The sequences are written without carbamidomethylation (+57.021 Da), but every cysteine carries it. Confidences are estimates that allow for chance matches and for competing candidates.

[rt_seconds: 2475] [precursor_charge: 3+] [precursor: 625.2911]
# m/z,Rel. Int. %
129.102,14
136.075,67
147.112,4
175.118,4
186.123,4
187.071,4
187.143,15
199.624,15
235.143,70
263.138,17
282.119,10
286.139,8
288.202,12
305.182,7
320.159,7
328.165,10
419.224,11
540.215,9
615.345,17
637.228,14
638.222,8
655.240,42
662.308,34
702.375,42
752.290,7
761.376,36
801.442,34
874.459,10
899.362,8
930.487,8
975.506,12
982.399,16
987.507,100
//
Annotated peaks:
mz,ion
147.112,y1+
305.182,y3+
419.224,y4+
662.308,y6+
761.376,y7+
874.459,y8+
975.506,y9+
282.119,b3+
540.215,b6+
655.240,b7+
752.290,b8+
899.362,b9+
129.102,y1-H2O+
186.123,y2-H2O+
637.228,b7-H2O+
982.399,b10-H2O+
Peptide call: SGHSGNDPFTIVNENTGK
ID confidence: secure, 99%
Theoretical neutral mass: 1872.8602 Da; Matched intensity: 35%; Bond coverage: 11 of 17; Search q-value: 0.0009; Neutral mass: 1872.851 Da; Cleavage: one end was not made by the enzyme; Residues the ladder does not order: S1-H3, S4-N6, N13-E14, T16-G17

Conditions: Origin (species): Bos taurus. Recorded for this sample: strain: TBL20 (BL20 infected with Theileria annulata Hissar); material: extracellular vesicles from culture supernatant; treatment: Theileria annulata infection; time: 12 hours conditioning; medium: RPMI with 20% EV-depleted fetal calf serum; extract: ultracentrifugation EV pellet, tryptic digest. The digesting enzyme was trypsin. Spectra from Q Exactive.